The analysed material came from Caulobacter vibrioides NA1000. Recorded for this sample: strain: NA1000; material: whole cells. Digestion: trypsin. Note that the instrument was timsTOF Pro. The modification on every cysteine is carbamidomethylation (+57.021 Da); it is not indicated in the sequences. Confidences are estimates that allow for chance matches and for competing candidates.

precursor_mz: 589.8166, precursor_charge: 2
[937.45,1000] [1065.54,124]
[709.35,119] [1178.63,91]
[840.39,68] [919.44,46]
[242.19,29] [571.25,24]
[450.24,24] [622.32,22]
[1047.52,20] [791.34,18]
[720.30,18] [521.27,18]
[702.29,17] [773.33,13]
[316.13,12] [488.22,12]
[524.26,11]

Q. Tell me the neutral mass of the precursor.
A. 1177.619 Da, i.e. (m/z − 1.00728) × 2.

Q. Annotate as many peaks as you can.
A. 450.24 = y4, 521.27 = y5 +A, 622.32 = y6 +T, 709.35 = y7 +S, 840.39 = y8 +M, 937.45 = y9 +P, 1065.54 = y10 +K, 242.19 = b2 +IK, 919.44 = y9-H2O, 524.26 = y10-H2O++, 1178.63 = prec, 316.13 = int PMS, 488.22 = int PMSTA

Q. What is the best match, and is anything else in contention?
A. IKPMSTATMAK [99%]

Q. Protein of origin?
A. Fructose-1,6-bisphosphate aldolase (CCNA_03360, A0A0H3CBD8), residues 332 to 342.

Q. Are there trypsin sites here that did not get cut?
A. No, none.

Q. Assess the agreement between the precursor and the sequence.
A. The m/z should be 589.8172 in theory, so the error is -1.1 ppm.

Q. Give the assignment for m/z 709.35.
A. At m/z 709.35: y7, corresponding to the last 7 residues (STATMAK), charge 1+.